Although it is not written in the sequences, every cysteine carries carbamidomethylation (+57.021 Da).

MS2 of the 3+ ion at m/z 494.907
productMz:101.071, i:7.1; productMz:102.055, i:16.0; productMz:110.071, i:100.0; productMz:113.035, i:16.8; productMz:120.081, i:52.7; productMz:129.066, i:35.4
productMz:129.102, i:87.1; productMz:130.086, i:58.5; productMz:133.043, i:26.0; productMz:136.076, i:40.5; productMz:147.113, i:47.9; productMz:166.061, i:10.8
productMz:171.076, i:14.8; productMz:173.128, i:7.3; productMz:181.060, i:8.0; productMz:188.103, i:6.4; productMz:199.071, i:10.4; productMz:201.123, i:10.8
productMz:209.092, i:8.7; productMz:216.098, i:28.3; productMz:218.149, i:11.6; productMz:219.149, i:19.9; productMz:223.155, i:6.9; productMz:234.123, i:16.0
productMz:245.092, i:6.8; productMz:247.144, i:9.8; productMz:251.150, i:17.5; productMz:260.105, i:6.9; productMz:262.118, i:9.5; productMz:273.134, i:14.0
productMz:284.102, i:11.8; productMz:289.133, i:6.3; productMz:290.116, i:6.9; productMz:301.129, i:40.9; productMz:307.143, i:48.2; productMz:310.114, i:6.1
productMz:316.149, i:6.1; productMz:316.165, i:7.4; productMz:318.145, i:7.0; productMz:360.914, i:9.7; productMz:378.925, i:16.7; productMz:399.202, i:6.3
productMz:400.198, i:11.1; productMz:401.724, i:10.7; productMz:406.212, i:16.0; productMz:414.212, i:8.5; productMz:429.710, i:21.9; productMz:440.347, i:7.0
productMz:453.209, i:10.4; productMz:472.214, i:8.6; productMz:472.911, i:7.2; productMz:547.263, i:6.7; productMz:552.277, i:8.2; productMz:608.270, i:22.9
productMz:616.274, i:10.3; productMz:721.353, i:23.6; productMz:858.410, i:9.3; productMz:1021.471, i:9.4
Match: TNFVYHLSDVCK - confident
Calculated monoisotopic mass: 1481.6973 Da | Cleavages seen: 8 of 11 | Measured neutral mass: 1481.699 Da | Order not fixed by the main ion series: T1-N2, F3-V4, S8-D9
Peak labels:
productMz:101.071, i:7.1, id:?; productMz:102.055, i:16.0, id:?; productMz:110.071, i:100.0, id:imm H; productMz:113.035, i:16.8, id:?; productMz:120.081, i:52.7, id:imm F; productMz:129.066, i:35.4, id:?
productMz:129.102, i:87.1, id:y1-H2O; productMz:130.086, i:58.5, id:y1-NH3; productMz:133.043, i:26.0, id:imm C(cam); productMz:136.076, i:40.5, id:imm Y; productMz:147.113, i:47.9, id:y1; productMz:166.061, i:10.8, id:?
productMz:171.076, i:14.8, id:?; productMz:173.128, i:7.3, id:int(LS-CO); productMz:181.060, i:8.0, id:?; productMz:188.103, i:6.4, id:a2; productMz:199.071, i:10.4, id:b2-NH3; productMz:201.123, i:10.8, id:int(LS)
productMz:209.092, i:8.7, id:?; productMz:216.098, i:28.3, id:b2; productMz:218.149, i:11.6, id:?; productMz:219.149, i:19.9, id:int(FV-CO); productMz:223.155, i:6.9, id:int(HL-CO); productMz:234.123, i:16.0, id:int(NF-CO)
productMz:245.092, i:6.8, id:?; productMz:247.144, i:9.8, id:int(FV); productMz:251.150, i:17.5, id:int(HL); productMz:260.105, i:6.9, id:int(VC); productMz:262.118, i:9.5, id:int(NF); productMz:273.134, i:14.0, id:int(YH-CO)
productMz:284.102, i:11.8, id:?; productMz:289.133, i:6.3, id:y2-H2O; productMz:290.116, i:6.9, id:y2-NH3; productMz:301.129, i:40.9, id:int(YH); productMz:307.143, i:48.2, id:y2; productMz:310.114, i:6.1, id:?
productMz:316.149, i:6.1, id:int(LSD); productMz:316.165, i:7.4, id:?; productMz:318.145, i:7.0, id:?; productMz:360.914, i:9.7, id:?; productMz:378.925, i:16.7, id:?; productMz:399.202, i:6.3, id:?
productMz:400.198, i:11.1, id:int(VYH); productMz:401.724, i:10.7, id:?; productMz:406.212, i:16.0, id:y3; productMz:414.212, i:8.5, id:int(YHL); productMz:429.710, i:21.9, id:y7²⁺; productMz:440.347, i:7.0, id:?
productMz:453.209, i:10.4, id:int(HLSD); productMz:472.214, i:8.6, id:?; productMz:472.911, i:7.2, id:?; productMz:547.263, i:6.7, id:int(FVYH); productMz:552.277, i:8.2, id:?; productMz:608.270, i:22.9, id:y5
productMz:616.274, i:10.3, id:?; productMz:721.353, i:23.6, id:y6; productMz:858.410, i:9.3, id:y7; productMz:1021.471, i:9.4, id:y8

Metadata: This one is from Rattus norvegicus. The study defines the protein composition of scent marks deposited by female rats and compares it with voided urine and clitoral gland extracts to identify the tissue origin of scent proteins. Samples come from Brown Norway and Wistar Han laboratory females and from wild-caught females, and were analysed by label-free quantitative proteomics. The digesting enzyme was trypsin.